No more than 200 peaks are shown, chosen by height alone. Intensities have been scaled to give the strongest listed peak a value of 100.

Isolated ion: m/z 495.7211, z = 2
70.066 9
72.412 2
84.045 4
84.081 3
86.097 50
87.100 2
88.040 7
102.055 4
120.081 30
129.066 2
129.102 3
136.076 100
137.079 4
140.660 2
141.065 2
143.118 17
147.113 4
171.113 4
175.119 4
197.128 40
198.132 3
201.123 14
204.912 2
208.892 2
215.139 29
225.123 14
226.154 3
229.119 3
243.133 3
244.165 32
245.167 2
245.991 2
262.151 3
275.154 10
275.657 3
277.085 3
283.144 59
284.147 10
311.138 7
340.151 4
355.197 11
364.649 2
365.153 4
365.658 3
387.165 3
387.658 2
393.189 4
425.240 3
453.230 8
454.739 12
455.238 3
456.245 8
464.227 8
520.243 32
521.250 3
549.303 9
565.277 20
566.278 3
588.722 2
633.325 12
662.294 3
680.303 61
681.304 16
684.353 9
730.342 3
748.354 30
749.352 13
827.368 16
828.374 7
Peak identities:
- imm D, 88.040
- imm F, 120.081
- imm Y, 136.076
- imm Y isotope, 137.079
- y1, 175.119
- y2, 262.151
- y5 2+, 283.144
- b2, 311.138
- y3, 393.189
- y4, 464.227
- y5, 565.277
- y5 isotope, 566.278
- y6-H2O, 662.294
- y6, 680.303
- y6 isotope, 681.304
- y7, 827.368
- y7 isotope, 828.374
Sequences that fit:
1. YFDTAMSR [near certain, 99%]
Modified residues: none
Error: -0.0 ppm
Bond coverage: 7 of 7
Order taken from the database: none

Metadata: The sample was prepared from Homo sapiens. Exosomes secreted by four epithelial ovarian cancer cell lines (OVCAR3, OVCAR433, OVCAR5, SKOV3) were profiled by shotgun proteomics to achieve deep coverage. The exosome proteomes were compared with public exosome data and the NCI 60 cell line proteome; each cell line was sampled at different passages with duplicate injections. Sample details: strain: OVCAR5; material: exosomes from cell culture; health: epithelial ovarian cancer; method: Q Exactive LC-MS/MS. Frag. method: HCD.